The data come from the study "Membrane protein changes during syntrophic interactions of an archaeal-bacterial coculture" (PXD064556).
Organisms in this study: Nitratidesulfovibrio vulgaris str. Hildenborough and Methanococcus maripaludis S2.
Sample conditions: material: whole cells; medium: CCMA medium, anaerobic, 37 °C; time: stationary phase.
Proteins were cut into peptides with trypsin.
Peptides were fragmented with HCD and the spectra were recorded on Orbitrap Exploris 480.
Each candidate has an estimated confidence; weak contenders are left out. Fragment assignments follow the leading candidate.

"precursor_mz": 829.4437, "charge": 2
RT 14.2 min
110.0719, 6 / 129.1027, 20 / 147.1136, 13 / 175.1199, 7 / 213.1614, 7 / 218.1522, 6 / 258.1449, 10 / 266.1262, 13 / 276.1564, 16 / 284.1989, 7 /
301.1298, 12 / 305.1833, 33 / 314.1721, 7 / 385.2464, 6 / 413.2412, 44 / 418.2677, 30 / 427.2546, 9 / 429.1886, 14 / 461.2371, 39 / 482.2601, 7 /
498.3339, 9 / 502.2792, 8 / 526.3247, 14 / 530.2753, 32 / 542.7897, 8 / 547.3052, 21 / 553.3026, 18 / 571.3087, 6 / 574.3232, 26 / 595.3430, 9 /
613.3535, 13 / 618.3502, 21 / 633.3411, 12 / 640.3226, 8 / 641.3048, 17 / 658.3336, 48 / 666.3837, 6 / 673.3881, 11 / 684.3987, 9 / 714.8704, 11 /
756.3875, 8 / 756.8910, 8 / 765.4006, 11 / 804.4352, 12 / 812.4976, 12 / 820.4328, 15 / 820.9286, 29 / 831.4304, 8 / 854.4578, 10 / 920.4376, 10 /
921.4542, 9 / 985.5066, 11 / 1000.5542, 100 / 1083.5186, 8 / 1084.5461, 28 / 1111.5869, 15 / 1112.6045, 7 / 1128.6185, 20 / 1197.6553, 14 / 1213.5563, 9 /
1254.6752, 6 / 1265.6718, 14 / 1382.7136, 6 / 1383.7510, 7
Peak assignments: 1000.5542 -> y9, 658.3336 -> b5, 461.2371 -> y4, 530.2753 -> b4, 820.9286 -> p-NH3 2+, 574.3232 -> y5, 1128.6185 -> y10, 129.1027 -> y1-H2O, 641.3048 -> b5-NH3, 276.1564 -> y2, 820.4328 -> p-H2O 2+, 1111.5869 -> y10-NH3, 1265.6718 -> y11, 429.1886 -> int. YHQ, 1197.6553 -> b10, 147.1136 -> y1, 266.1262 -> int. HQ, 633.3411 -> y11 2+, 804.4352 -> y7, 301.1298 -> int. YH, 714.8704 -> y12 2+, 765.4006 -> y13 2+, 673.3881 -> y6, 985.5066 -> b8, 854.4578 -> b7, 258.1449 -> y2-H2O, 502.2792 -> a4, 640.3226 -> b5-H2O, 756.8910 -> y13-NH3 2+, 756.3875 -> b13 2+, 542.7897 -> b9 2+, 213.1614 -> int. VI, 1382.7136 -> b12, 1254.6752 -> b11, 110.0719 -> immonium H
Top hit: KTYHQPVMVIGQEK - 0.99
Monoisotopic mass: 1656.8658 Da; Mass error: +4.3 ppm; Intensity explained: 62%; Cleavages seen: 12 of 13; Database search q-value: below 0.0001; Source protein: Acetyl-coenzyme A carboxylase carboxyl transferase subunits beta/alpha (DVU_2225, Q729X2); Protein positions: 129-142; Species: Nitratidesulfovibrio vulgaris; Neutral mass: 1656.873 Da; Order not shown by the fragments: P6-V7